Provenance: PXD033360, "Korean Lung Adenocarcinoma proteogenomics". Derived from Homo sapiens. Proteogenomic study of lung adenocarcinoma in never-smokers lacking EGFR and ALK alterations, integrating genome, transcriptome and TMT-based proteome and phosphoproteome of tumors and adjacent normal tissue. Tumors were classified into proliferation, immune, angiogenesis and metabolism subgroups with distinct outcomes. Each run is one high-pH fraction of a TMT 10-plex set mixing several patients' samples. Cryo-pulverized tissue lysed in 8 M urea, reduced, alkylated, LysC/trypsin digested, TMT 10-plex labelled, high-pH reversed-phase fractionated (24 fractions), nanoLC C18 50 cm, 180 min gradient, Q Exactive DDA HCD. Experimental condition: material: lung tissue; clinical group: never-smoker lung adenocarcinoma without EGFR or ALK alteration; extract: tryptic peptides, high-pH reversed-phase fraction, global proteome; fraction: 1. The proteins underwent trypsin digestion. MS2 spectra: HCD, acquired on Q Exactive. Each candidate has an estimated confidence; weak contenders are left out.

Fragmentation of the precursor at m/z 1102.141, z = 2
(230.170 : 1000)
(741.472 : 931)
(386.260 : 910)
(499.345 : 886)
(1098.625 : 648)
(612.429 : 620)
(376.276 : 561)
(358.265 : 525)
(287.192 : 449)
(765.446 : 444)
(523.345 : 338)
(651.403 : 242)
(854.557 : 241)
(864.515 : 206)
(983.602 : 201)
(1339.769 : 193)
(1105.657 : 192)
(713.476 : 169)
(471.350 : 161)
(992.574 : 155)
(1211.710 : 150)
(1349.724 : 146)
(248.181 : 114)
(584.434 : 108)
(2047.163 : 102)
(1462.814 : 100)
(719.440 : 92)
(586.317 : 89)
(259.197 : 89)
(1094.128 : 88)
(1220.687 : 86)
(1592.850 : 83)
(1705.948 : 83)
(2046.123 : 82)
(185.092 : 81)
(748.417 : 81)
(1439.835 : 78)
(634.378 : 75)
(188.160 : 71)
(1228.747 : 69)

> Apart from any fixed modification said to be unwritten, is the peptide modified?
Yes: a TMT 6/10/11-plex tag on the N-terminus and a TMT 6/10/11-plex tag on K15.

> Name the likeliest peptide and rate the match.
[TMT6plex]-GVLLEIEDLQVNQFK[TMT6plex]
Posterior probability: 0.99
Alternative assignments: none close

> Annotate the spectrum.
230.170: tag ion, 259.197: a1, 287.192: b1, 358.265: a2, 376.276: y1, 386.260: b2, 471.350: a3, 499.345: b3, 523.345: y2, 584.434: a4, 612.429: b4, 634.378: y3-NH3, 651.403: y3, 713.476: a5, 741.472: b5, 748.417: y4-NH3, 765.446: y4, 854.557: b6, 864.515: y5, 983.602: b7, 992.574: y6, 1098.625: b8, 1105.657: y7, 1211.710: b9, 1220.687: y8, 1339.769: b10, 1349.724: y9, 1462.814: y10

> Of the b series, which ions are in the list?
b1, b2, b3, b4, b5, b6, b7, b8, b9 and b10.